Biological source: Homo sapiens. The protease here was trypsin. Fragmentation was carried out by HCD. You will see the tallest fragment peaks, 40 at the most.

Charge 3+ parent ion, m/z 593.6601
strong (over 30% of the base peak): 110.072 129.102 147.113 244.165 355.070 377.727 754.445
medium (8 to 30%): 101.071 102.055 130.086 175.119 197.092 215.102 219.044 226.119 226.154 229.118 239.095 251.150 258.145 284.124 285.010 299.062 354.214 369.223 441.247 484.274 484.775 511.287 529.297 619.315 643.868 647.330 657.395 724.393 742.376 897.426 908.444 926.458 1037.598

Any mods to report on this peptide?
Yes. Modification entry: acetylation on the N-terminus.

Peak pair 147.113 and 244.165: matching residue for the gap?
Taking the difference yields 97.052, in agreement with proline (P), residue mass 97.053.

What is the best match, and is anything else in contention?
- [Acetyl]-ATSPQKSPSVPKSPTPK, 0.99

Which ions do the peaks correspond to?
[(129.102, "y1-H2O"), (754.445, "y7"), (244.165, "y2"), (147.113, "y1"), (377.727, "y7^2+"), (226.119, "int(PQ)"), (197.092, "b2-H2O"), (130.086, "y1-NH3"), (226.154, "y2-H2O"), (529.297, "y5"), (284.124, "b3-H2O"), (354.214, "int(PQK)"), (742.376, "b7"), (215.102, "b2"), (511.287, "y5-H2O"), (926.458, "b9"), (101.071, "imm Q"), (908.444, "b9-H2O"), (441.247, "int(SPQK)"), (1037.598, "y10"), (657.395, "y6")]

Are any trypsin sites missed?
Uncut after K6 and K12; total 2.

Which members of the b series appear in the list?
b2, b7 and b9.